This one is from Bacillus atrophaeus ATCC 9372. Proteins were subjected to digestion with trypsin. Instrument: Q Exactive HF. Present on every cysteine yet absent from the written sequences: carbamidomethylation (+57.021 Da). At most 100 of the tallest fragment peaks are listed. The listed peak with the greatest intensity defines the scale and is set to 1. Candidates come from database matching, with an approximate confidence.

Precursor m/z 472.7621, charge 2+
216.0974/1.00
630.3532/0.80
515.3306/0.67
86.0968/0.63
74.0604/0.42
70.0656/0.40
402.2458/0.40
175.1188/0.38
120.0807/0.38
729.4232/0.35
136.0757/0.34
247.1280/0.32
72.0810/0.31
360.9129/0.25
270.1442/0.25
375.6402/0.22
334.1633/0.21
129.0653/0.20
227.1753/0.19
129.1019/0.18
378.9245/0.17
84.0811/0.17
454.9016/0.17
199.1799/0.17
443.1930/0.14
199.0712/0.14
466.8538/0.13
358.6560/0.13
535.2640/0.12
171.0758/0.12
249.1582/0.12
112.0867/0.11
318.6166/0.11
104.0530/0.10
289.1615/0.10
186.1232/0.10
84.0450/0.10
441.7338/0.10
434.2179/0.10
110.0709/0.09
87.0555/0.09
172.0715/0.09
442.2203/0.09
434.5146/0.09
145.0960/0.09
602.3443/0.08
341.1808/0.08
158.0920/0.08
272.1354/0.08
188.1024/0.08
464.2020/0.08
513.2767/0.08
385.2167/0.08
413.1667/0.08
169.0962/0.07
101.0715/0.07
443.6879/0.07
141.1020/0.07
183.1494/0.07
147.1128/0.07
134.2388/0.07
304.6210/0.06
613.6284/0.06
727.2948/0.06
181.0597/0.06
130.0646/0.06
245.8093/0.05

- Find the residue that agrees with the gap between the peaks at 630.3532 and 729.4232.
  Subtraction gives 99.0700, which matches the residue mass of valine (V) (99.0684).

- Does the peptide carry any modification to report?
  No modifications to list.

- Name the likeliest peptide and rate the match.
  {"TNVDLLNR": "99%"}

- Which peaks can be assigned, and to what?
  {"imm(V)": 72.0810, "a1+": 74.0604, "imm(L/I)": 86.0968, "imm(N)": 87.0555, "imm(R-NH3)": 112.0867, "y1-NH3+": 158.0920, "y1+": 175.1188, "a2+": 188.1024, "b2-NH3+": 199.0712, "internal LL-CO": 199.1799, "b2+": 216.0974, "internal LL": 227.1753, "y2-NH3+": 272.1354, "y2+": 289.1615, "y3-NH3+": 385.2167, "y3+": 402.2458, "b4-NH3+": 413.1667, "y4+": 515.3306, "y5+": 630.3532, "y6+": 729.4232}